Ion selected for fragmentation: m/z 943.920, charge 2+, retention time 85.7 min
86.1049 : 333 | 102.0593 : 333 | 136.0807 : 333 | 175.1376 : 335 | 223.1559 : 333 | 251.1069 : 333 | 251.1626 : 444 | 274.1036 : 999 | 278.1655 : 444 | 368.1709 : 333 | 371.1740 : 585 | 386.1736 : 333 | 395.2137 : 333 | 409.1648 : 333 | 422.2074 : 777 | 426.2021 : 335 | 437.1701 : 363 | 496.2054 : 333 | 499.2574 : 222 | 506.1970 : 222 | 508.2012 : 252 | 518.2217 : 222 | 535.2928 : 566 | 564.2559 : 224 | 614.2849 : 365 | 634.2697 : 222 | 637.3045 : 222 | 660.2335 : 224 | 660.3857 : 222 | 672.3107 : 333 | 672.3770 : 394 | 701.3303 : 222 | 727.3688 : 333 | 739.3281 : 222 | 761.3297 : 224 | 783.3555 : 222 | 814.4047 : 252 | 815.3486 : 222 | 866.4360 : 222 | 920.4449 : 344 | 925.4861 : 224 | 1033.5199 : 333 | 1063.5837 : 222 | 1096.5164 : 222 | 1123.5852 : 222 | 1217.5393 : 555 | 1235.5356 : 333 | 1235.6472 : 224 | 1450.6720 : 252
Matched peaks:
ion	m/z
y4	422.2074
y5	535.2928
y8	920.4449
y9	1033.5199
y11	1235.6472
y13	1450.6720
b3	274.1036
b4	437.1701
b5-18	506.1970
b6-18	634.2697
internal EYSQ	508.2012
Peptide: SGEYSQSDIFTHISGMK
ID confidence: fairly confident
Modifications: none
Theoretical neutral mass: 1885.8516 Da
Matched intensity: 28%
Backbone bonds with an ion: 7 of 16
Observed mass: 1885.825 Da
Residues whose order the peaks leave open: S1-E3, S5-Q6, S7-D8, F10-H12, S14-K17

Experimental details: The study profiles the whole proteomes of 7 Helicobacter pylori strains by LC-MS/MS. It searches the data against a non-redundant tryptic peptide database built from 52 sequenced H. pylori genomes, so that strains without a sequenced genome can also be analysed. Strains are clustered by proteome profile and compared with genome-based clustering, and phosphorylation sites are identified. Sample conditions: organism: Helicobacter pylori. Cleaved with trypsin.